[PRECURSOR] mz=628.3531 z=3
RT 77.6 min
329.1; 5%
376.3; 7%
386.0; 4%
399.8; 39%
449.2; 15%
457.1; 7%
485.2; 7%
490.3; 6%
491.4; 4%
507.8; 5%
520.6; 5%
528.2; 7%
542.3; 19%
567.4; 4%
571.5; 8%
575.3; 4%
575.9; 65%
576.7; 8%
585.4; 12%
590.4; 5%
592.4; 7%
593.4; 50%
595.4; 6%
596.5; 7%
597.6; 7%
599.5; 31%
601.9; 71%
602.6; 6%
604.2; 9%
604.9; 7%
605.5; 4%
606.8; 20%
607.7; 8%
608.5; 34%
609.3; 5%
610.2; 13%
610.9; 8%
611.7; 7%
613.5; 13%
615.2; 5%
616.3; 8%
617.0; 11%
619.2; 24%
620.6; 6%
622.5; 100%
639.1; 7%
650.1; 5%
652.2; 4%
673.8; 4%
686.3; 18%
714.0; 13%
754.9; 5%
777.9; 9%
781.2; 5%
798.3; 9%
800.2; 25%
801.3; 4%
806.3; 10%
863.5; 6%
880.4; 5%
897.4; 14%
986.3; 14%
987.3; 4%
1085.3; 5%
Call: (tmt)-RGILEVWNTQQGPR
Match confidence: high, 99%
Modified residues: a TMT 6/10/11-plex tag on the N-terminus
Precursor mass error: -0.1 ppm
Backbone bonds with an ion: 8 of 13
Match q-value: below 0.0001
Measured neutral mass: 1882.037 Da
Residues the ladder does not order: R1-E5, P13-R14
Ions assigned: 329.1 y3, 457.1 y4, 585.4 y5, 686.3 y6, 800.2 y7, 986.3 y8, 1085.3 y9, 798.3 b5, 399.8 b5++, 897.4 b6, 449.2 b6++, 542.3 b7++, 599.5 b8++, 714.0 b10++, 777.9 b11++, 806.3 b12++, 880.4 b6-NH3, 528.2 a3, 622.5 p-H2O+++, 801.3 y7 13C, 987.3 y8 13C

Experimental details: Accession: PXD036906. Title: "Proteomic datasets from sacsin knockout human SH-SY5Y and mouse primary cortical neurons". Organism: Mus musculus. enzyme=trypsin. Fragmentation used: CID. MS2 resolution: low (0.5 m/z tolerance).